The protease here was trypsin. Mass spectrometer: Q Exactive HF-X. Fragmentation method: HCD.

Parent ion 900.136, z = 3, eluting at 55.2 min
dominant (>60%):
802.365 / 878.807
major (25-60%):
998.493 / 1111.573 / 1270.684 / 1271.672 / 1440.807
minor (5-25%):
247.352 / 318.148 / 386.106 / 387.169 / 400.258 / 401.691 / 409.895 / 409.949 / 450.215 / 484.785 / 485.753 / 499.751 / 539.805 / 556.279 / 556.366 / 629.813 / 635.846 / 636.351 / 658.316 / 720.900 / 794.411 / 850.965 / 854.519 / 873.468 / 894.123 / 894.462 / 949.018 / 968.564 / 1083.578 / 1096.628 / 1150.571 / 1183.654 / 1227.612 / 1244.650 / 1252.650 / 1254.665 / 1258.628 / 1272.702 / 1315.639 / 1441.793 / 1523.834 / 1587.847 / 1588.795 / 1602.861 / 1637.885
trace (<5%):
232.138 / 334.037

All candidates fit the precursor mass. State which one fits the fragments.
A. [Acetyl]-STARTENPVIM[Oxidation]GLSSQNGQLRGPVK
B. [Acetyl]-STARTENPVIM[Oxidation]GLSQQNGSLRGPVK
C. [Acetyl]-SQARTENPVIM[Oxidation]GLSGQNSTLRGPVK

A, namely [Acetyl]-STARTENPVIM[Oxidation]GLSSQNGQLRGPVK. Matched fragment ions of the b and y series: 25 for A, 21 for B and 2 for C.

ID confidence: confident
Peak assignments: 400.258 -> y4 | 556.366 -> y5 | 854.519 -> y8 | 968.564 -> y9 | 484.785 -> y9^2 | 1096.628 -> y10 | 1183.654 -> y11 | 1270.684 -> y12 | 635.846 -> y12^2 | 1440.807 -> y14 | 720.900 -> y14^2 | 1587.847 -> y15 | 794.411 -> y15^2 | 850.965 -> y16^2 | 949.018 -> y18^2 | 802.365 -> b7 | 401.691 -> b7^2 | 450.215 -> b8^2 | 998.493 -> b9 | 499.751 -> b9^2 | 1111.573 -> b10 | 1258.628 -> b11 | 629.813 -> b11^2 | 1315.639 -> b12 | 658.316 -> b12^2 | 1523.834 -> y15-CH4SO | 1083.578 -> a10 | 878.807 -> parent-CH4SO^3 | 894.123 -> parent-H2O^3 | 894.462 -> parent-NH3^3 | 318.148 -> int(IM[Oxidation]G) | 636.351 -> y12^2 M+1